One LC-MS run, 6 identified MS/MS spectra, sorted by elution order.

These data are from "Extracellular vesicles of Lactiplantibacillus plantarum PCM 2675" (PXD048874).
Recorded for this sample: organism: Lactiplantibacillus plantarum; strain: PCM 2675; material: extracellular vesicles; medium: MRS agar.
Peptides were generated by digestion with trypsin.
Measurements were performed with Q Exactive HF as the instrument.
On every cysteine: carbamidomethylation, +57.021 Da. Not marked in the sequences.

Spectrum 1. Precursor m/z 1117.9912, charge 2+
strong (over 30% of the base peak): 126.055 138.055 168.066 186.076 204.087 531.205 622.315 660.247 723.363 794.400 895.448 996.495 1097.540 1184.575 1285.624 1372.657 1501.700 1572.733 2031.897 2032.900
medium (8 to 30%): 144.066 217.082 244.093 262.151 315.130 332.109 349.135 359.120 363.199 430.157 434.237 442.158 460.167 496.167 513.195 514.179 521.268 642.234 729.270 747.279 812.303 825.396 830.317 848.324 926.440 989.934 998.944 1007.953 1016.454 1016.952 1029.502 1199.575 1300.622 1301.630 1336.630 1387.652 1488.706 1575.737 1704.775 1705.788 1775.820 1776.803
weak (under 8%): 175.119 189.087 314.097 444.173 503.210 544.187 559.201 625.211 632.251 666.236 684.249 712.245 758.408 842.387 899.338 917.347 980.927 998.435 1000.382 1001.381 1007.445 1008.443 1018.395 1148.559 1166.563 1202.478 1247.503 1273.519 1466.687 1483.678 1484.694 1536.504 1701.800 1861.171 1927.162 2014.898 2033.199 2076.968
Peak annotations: 175.119 = y1; 262.151 = y2; 363.199 = y3; 434.237 = y4; 521.268 = y5; 622.315 = y6; 723.363 = y7; 794.400 = y8; 895.448 = y9; 996.495 = y10; 1097.540 = y11; 1184.575 = y12; 1285.624 = y13; 1372.657 = y14; 1501.700 = y15; 1572.733 = y16; 217.082 = b2; 332.109 = b3; 460.167 = b4; 531.205 = b5; 660.247 = b6; 747.279 = b7; 848.324 = b8; 1166.563 = y12-H2O; 1483.678 = y15-H2O; 842.387 = y17-NH3²⁺; 314.097 = b3-H2O; 442.158 = b4-H2O; 513.195 = b5-H2O; 514.179 = b5-NH3; 642.234 = b6-H2O; 729.270 = b7-H2O; 830.317 = b8-H2O; 917.347 = b9-H2O; 1018.395 = b10-H2O; 189.087 = a2; 503.210 = a5; 632.251 = a6; 138.055 = ox HexNAc fragment; 144.066 = ox HexNAc fragment; 168.066 = ox HexNAc-2H2O; 186.076 = ox HexNAc-H2O; 204.087 = ox HexNAc; 1016.454 = Y0²⁺; 2031.897 = Y0; 244.093 = int DQ; 315.130 = int DQA; 359.120 = int DDQ; 430.157 = int DDQA; 444.173 = int DQAE; 1016.952 = Y0²⁺ 13C; 2032.900 = Y0 13C
Rank 1: TDDQAESTSTTTATTSATSR + O-linked sugar of composition HexNAc1 (+203.079 Da) (site open) (very likely, 90%)

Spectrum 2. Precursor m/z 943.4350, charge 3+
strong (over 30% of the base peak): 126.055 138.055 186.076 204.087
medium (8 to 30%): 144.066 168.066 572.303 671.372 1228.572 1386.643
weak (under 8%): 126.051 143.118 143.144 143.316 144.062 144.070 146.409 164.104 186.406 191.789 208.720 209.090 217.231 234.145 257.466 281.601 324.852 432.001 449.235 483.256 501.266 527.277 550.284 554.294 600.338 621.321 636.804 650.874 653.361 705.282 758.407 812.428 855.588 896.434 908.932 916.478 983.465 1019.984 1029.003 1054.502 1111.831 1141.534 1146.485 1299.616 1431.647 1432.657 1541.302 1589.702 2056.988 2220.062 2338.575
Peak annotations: 234.145 = y2; 449.235 = y4; 550.284 = y5; 621.321 = y6; 896.434 = y9; 983.465 = y10; 1054.502 = y11; 1141.534 = y12; 1228.572 = y13; 1299.616 = y14; 1386.643 = y15; 501.266 = b6; 572.303 = b7; 671.372 = b8; 758.407 = b9; 916.478 = b11; 483.256 = b6-H2O; 554.294 = b7-H2O; 653.361 = b8-H2O; 143.118 = a2; 138.055 = ox HexNAc fragment; 144.066 = ox HexNAc fragment; 168.066 = ox HexNAc-2H2O; 186.076 = ox HexNAc-H2O; 204.087 = ox HexNAc; 1029.003 = Y0²⁺; 2056.988 = Y0
Rank 1: AVATSAAVSASSASSSTATSQSK and O-linked sugar of composition HexNAc3Hex1 (+771.291 Da), position not fixed by the fragments (very likely, 90%)

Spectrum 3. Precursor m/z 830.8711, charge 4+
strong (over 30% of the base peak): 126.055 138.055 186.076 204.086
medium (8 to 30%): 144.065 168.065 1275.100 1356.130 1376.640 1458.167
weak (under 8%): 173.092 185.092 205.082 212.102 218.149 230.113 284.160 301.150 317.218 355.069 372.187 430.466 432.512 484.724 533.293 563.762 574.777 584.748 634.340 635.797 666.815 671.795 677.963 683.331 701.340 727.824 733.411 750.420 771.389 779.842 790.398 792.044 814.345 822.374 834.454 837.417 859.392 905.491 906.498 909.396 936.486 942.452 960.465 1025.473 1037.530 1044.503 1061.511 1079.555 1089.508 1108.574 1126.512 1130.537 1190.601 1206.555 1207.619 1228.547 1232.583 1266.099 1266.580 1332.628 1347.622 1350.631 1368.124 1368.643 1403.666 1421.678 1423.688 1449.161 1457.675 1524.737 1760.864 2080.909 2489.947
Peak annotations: 218.149 = y2; 317.218 = y3; 533.293 = y5; 634.340 = y6; 733.411 = y7; 834.454 = y8; 905.491 = y9; 1079.555 = y11; 1207.619 = y12; 1423.688 = y14; 1524.737 = y15; 1760.864 = y17; 1089.508 = y21²⁺; 230.113 = b3; 301.150 = b4; 372.187 = b5; 1126.512 = b12; 563.762 = b12²⁺; 671.795 = b14²⁺; 212.102 = b3-H2O; 814.345 = b17-NH3²⁺; 138.055 = ox HexNAc fragment; 144.065 = ox HexNAc fragment; 168.065 = ox HexNAc-2H2O; 186.076 = ox HexNAc-H2O; 204.086 = ox HexNAc; 1275.100 = Y0²⁺; 1376.640 = Y1²⁺; 173.092 = int AT
Rank 1: ASAAASQDSHVTTDQSSATVTSEVAK, carrying O-linked sugar of composition HexNAc3Hex1 (+771.291 Da) at an undetermined site (very likely, 90%)

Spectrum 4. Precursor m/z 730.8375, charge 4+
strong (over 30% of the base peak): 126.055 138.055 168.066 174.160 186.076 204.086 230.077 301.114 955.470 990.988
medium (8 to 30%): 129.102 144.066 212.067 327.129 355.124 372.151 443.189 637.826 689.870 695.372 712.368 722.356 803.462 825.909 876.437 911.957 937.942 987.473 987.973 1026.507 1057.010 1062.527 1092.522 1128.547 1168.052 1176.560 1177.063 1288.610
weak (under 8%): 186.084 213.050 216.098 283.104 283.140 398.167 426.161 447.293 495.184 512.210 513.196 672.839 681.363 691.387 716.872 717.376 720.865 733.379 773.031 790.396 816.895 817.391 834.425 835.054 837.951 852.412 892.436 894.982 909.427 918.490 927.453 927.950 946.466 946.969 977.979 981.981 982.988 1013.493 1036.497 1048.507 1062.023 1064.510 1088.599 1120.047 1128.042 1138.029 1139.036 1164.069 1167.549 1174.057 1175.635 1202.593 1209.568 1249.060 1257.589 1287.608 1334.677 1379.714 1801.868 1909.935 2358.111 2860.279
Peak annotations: 447.293 = y4; 803.462 = y7; 918.490 = y8; 1088.599 = y10; 1175.635 = y11; 790.396 = y15²⁺; 825.909 = y16²⁺; 876.437 = y17²⁺; 911.957 = y18²⁺; 1909.935 = y19; 955.470 = y19²⁺; 990.988 = y20²⁺; 1026.507 = y21²⁺; 1062.023 = y22²⁺; 230.077 = b2; 301.114 = b3; 372.151 = b4; 443.189 = b5; 129.102 = y1-H2O; 946.466 = y19-H2O²⁺; 981.981 = y20-H2O²⁺; 212.067 = b2-H2O; 213.050 = b2-NH3; 283.104 = b3-H2O; 355.124 = b4-NH3; 426.161 = b5-NH3; 512.210 = b6-H2O; 513.196 = b6-NH3; 138.055 = ox HexNAc fragment; 144.066 = ox HexNAc fragment; 168.066 = ox HexNAc-2H2O; 186.076 = ox HexNAc-H2O; 204.086 = ox HexNAc; 1176.560 = Y0²⁺; 946.969 = y19-H2O²⁺ 13C; 1062.527 = y22²⁺ 13C; 1177.063 = Y0²⁺ 13C
Rank 1: DNAAASATADSTTSAVDQLDKTAK with O-linked sugar of composition HexNAc2Hex1 (+568.212 Da) (unlocalised) (very likely, 90%)

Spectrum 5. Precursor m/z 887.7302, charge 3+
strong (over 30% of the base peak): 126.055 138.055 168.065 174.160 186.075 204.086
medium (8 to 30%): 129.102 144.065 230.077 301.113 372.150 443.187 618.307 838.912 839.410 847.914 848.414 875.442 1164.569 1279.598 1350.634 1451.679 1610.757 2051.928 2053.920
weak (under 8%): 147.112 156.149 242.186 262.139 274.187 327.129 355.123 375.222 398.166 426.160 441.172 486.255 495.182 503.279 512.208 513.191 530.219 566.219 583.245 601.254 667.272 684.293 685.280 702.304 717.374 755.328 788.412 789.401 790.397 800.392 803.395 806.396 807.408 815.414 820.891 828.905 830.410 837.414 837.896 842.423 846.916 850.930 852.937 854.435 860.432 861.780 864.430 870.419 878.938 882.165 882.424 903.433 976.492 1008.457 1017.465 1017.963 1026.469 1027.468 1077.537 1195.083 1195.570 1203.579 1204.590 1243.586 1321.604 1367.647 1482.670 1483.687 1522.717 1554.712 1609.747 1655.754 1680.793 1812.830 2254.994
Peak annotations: 147.112 = y1; 262.139 = y2; 375.222 = y3; 503.279 = y4; 618.307 = y5; 717.374 = y6; 788.412 = y7; 875.442 = y8; 976.492 = y9; 1077.537 = y10; 1164.569 = y11; 1279.598 = y12; 1350.634 = y13; 1451.679 = y14; 1522.717 = y15; 1609.747 = y16; 1680.793 = y17; 230.077 = b2; 301.113 = b3; 372.150 = b4; 443.187 = b5; 530.219 = b6; 601.254 = b7; 702.304 = b8; 129.102 = y1-H2O; 486.255 = y4-NH3; 355.123 = b4-NH3; 426.160 = b5-NH3; 512.208 = b6-H2O; 513.191 = b6-NH3; 583.245 = b7-H2O; 684.293 = b8-H2O; 685.280 = b8-NH3; 755.328 = b9-H2O; 138.055 = ox HexNAc fragment; 144.065 = ox HexNAc fragment; 168.065 = ox HexNAc-2H2O; 186.075 = ox HexNAc-H2O; 204.086 = ox HexNAc; 1026.469 = Y0²⁺; 2051.928 = Y0; 2254.994 = Y1; 1610.757 = y16 13C
Rank 1: DNAAASATADSTTSAVDQLDK + O-linked sugar of composition HexNAc3 (+609.238 Da) (site open) (very likely, 90%)

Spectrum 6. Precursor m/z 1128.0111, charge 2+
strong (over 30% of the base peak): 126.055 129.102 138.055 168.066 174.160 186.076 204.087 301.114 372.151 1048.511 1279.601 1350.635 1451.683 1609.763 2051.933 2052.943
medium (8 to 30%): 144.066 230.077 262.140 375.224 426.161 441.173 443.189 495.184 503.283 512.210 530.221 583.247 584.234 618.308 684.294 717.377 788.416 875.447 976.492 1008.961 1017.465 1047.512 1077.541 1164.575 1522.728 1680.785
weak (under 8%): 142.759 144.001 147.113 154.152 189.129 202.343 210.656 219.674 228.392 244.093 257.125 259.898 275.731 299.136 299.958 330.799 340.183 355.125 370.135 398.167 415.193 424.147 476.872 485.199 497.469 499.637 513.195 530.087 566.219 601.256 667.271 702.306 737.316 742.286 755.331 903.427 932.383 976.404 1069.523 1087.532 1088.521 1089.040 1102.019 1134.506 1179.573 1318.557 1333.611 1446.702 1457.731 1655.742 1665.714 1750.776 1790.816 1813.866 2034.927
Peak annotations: 147.113 = y1; 262.140 = y2; 375.224 = y3; 503.283 = y4; 618.308 = y5; 717.377 = y6; 788.416 = y7; 875.447 = y8; 976.492 = y9; 1077.541 = y10; 1164.575 = y11; 1279.601 = y12; 1350.635 = y13; 1451.683 = y14; 1522.728 = y15; 1609.763 = y16; 1680.785 = y17; 230.077 = b2; 301.114 = b3; 372.151 = b4; 443.189 = b5; 530.221 = b6; 601.256 = b7; 702.306 = b8; 1790.816 = b19; 129.102 = y1-H2O; 1333.611 = y13-NH3; 903.427 = y19-NH3²⁺; 355.125 = b4-NH3; 426.161 = b5-NH3; 512.210 = b6-H2O; 513.195 = b6-NH3; 583.247 = b7-H2O; 584.234 = b7-NH3; 684.294 = b8-H2O; 755.331 = b9-H2O; 415.193 = a5; 138.055 = ox HexNAc fragment; 144.066 = ox HexNAc fragment; 168.066 = ox HexNAc-2H2O; 186.076 = ox HexNAc-H2O; 204.087 = ox HexNAc; 2051.933 = Y0; 244.093 = int DQ; 257.125 = int NAA; 2052.943 = Y0 13C
Rank 1: DNAAASATADSTTSAVDQLDK, carrying O-linked sugar of composition HexNAc1 (+203.079 Da) at an undetermined site (very likely, 90%)